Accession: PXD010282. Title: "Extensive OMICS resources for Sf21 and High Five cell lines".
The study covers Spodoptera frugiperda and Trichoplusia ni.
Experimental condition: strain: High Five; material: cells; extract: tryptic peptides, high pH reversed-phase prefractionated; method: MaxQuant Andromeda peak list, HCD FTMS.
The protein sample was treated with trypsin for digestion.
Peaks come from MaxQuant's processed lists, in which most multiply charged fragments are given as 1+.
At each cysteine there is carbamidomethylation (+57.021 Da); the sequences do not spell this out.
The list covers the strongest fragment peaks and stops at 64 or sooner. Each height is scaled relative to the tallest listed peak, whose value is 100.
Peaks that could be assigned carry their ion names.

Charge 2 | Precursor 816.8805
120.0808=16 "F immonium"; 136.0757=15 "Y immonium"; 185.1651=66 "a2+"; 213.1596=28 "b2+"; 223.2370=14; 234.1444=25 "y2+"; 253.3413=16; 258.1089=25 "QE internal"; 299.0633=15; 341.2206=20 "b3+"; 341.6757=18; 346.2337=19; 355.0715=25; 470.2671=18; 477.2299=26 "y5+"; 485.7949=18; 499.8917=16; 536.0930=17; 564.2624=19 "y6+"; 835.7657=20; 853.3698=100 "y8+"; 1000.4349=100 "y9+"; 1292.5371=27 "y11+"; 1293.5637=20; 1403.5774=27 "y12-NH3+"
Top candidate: LVQEYFSW(+15.99)SGADSK, probability 75%; else something unlisted, probability 25%